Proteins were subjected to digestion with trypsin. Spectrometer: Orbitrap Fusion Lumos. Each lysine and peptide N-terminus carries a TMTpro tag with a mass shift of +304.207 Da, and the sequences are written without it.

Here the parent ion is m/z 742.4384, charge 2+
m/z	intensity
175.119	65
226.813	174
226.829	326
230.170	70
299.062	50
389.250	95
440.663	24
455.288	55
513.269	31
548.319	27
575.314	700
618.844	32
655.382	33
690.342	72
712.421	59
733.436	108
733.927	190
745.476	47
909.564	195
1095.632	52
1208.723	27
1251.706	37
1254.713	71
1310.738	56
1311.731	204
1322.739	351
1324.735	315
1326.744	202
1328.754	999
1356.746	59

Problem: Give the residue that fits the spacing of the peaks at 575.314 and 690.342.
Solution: The residue mass of asparagine (N) with deamidation is 115.027, which matches the gap of 115.028.

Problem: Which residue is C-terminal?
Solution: R, arginine.

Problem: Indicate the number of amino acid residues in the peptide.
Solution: A total of 8 residues.

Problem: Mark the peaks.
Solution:
m/z 175.119: y1
m/z 389.250: y3
m/z 575.314: y5
m/z 690.342: y6
m/z 909.564: b3
m/z 1095.632: b5
m/z 548.319: b5++
m/z 1208.723: b6
m/z 655.382: b7++
m/z 733.436: p-H2O++
m/z 733.927: p-NH3++

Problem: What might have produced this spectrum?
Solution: GKN(deam)GELTR (prob. 99%)

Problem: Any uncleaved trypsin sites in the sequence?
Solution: Missed cleavages: 1; C-terminal to K2.

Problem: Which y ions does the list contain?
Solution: y1, y3, y5 and y6.

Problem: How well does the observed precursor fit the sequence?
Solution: The error is -1.9 ppm, given a calculated m/z of 742.4398.